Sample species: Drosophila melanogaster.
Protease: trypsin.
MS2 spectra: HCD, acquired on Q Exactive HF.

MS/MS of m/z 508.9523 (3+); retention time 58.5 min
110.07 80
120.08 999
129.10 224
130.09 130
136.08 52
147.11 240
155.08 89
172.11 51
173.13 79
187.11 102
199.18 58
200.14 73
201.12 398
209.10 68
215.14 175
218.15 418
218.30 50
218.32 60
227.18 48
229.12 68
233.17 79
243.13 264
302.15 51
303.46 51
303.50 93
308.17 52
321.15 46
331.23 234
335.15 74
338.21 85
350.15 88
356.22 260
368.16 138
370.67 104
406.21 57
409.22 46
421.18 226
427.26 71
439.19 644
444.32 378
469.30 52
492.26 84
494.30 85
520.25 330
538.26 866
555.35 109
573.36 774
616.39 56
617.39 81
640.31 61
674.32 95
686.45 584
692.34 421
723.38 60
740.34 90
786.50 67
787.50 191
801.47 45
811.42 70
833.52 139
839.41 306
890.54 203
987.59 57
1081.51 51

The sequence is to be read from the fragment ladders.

With a charge of 3+, the precursor at m/z 508.9523 amounts to 1523.835 Da as a neutral molecule.

y ladder (C-terminus first), start = water + proton (19.018):
y1 147.11: +128.09 = K
y2 218.15: +71.04 = A
y3 331.23: +113.08 = L/I
y4 444.32: +113.09 = L/I
y5 573.36: +129.04 = E
y6 686.45: +113.09 = L/I
y7 833.52: +147.07 = F
y8 890.54: +57.02 = G
y9 987.59: +97.05 = P
From the final y ion to the full peptide (MH+): 537.25 = an unresolved gap

For the b series, read from the N-terminus and start from a proton (1.007):
b? 368.16: +367.15 = an unresolved gap
b? 439.19: +71.03 = A
b? 538.26: +99.07 = V
b? 692.34: +154.08 = tentatively G + P, order unknown
b? 839.41: +147.07 = F

What the steps support is [gap 367.15]AVPGFLELLAK; they leave the rest open. Leu and Ile weigh the same, so both are written L.

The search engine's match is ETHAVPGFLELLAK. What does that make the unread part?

367.15 Da is ETH, whose residues add up to 367.149.
Calculated mass 1523.835 Da; observed 1523.835 Da.

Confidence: confident, 99%
Annotation:
y(1)	147.11
y(2)	218.15
y(3)	331.23
y(4)	444.32
y(5)	573.36
y(6)	686.45
y(7)	833.52
y(8)	890.54
y(9)	987.59
y(9)++	494.30
b(3)	368.16
b(4)	439.19
b(5)	538.26
b(7)	692.34
b(8)	839.41
y(1)-H2O	129.10
y(1)-NH3	130.09
y(2)-H2O	200.14
y(2)-NH3	201.12
y(5)-H2O	555.35
b(3)-H2O	350.15
b(4)-H2O	421.18
b(5)-H2O	520.25
b(7)-H2O	674.32
a(8)	811.42
PG internal	155.08
LL-CO internal	199.18
HA internal	209.10
LE-CO internal	215.14
LL internal	227.18
LE internal	243.13
PGF internal	302.15
HAV internal	308.17
LEL-H2O internal	338.21
LEL internal	356.22
THAV internal	409.22
ELLA internal	427.26
LELL internal	469.30
immonium H	110.07
immonium F	120.08